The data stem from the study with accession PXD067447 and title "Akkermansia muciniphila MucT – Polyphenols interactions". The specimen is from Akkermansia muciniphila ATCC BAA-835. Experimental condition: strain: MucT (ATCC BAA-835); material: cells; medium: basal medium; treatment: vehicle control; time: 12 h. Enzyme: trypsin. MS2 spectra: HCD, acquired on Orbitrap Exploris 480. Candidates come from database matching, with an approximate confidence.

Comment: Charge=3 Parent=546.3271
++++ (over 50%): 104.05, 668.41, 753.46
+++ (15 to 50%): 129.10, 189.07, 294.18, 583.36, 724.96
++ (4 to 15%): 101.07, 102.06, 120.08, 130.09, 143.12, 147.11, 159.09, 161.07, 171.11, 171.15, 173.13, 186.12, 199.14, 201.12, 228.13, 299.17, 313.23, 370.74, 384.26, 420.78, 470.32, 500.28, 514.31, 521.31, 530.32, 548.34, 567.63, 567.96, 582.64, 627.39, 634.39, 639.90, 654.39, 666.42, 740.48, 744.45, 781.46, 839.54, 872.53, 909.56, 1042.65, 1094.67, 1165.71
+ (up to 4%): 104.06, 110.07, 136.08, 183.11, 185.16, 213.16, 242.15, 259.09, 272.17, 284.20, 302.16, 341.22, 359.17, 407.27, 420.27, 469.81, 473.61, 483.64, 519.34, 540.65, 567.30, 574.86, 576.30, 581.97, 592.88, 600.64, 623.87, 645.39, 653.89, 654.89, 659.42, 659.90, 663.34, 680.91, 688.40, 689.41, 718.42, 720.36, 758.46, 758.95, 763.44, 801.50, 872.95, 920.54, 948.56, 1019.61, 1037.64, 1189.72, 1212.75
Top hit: MGIGLAGKKFLNLFK
Match confidence: secure, 99%
Could also be: none
Elemental formula: C78H129N19O17S
Precursor error: +3.7 ppm
Intensity explained: 65%
Cleavages seen: 14 of 14
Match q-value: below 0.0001
Measured neutral mass: 1635.959 Da
Peaks accounted for:
104.05 immonium M
120.08 immonium F
129.10 y1-H2O
130.09 y1-NH3
143.12 internal GI-CO
147.11 y1
161.07 a2
171.11 internal GI
186.12 internal GK
189.07 b2
228.13 internal LN
242.15 internal GLA
284.20 internal IGL
294.18 y2
299.17 internal GLAG
302.16 b3
341.22 internal LNL
359.17 b4
407.27 y3
521.31 y4
540.65 precursor-NH3^3+
583.36 y10^2+
634.39 y5
639.90 y11^2+
659.90 y12-NH3^2+
668.41 y12^2+
724.96 y13^2+
753.46 y14^2+
781.46 y6
909.56 y7
1037.64 y8
1094.67 y9
1165.71 y10